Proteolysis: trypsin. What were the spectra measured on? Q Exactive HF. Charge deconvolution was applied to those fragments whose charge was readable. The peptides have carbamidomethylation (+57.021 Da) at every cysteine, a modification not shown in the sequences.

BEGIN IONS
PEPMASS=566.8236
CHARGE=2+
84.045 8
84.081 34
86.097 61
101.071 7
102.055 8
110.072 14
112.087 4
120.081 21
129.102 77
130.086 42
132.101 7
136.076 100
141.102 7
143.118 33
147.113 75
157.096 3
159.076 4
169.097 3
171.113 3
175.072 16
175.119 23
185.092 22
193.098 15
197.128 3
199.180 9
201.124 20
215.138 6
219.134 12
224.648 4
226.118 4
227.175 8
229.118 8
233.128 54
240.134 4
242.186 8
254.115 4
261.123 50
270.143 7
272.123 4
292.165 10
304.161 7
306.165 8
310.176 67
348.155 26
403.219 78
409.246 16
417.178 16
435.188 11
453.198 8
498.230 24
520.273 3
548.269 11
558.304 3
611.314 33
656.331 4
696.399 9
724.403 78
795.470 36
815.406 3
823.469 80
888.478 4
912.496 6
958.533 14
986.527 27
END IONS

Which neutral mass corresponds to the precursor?
1131.633 Da = 2 × (m/z − 1.00728).

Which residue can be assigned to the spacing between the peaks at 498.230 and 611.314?
Delta = 113.084; match: leucine or isoleucine (L/I) (residue mass 113.084).

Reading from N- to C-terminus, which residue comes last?
Lysine, K.

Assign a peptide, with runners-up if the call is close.
RPEDLIVYK (confidence 98%)

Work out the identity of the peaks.
147.113 y1, 310.176 y2, 409.246 y3, 498.230 b4, 611.314 b5, 306.165 b5^2, 724.403 b6, 823.469 b7, 986.527 b8, 129.102 y1-H2O, 130.086 y1-NH3, 292.165 y2-H2O, 958.533 y8-H2O, 795.470 a7, 558.304 prec-NH3^2, 199.180 internal LI-CO, 201.124 internal DL-CO, 227.175 internal LI, 229.118 internal DL, 84.045 immonium E-H2O, 84.081 immonium K-NH3, 86.097 immonium L/I, 102.055 immonium E, 112.087 immonium R-NH3, 136.076 immonium Y

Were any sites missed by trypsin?
No missed sites.

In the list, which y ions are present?
y1, y2 and y3.

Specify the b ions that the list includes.
b4, b5, b6, b7 and b8.

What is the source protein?
Formate dehydrogenase (BJF96_g1329, A0AA44WQ41), residues 343 to 351 (not unique: other genes encoding it, 1).